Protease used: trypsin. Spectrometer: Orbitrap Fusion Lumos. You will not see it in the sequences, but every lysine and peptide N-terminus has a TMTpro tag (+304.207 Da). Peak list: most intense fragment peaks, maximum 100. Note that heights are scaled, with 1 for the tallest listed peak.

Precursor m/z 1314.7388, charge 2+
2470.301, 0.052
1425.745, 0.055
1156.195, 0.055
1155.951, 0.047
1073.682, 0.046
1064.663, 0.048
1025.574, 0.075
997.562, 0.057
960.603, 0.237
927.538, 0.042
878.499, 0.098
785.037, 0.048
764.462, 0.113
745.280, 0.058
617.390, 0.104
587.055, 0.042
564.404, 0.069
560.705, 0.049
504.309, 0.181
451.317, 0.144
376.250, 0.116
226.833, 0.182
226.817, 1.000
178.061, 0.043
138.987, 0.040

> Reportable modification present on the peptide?
No reportable modification.

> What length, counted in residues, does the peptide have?
It has 19 residues.

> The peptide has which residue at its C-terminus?
Lysine [K].

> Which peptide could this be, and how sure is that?
AQIFNFSSGPAMLPAEVLK [near certain]

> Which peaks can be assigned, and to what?
y6 960.603 | b2 504.309 | y1 451.317 | b1 376.250 | b4 764.462 | b3 617.390 | b5 878.499 | b6 1025.574 | y2 564.404 | y7 1073.682

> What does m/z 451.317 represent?
Ion y1 is the peak at m/z 451.317: the last residue (K), charge 1+.

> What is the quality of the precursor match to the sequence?
Against the calculated m/z of 1314.7394, the error is -0.4 ppm.

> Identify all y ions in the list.
y1, y2, y6 and y7.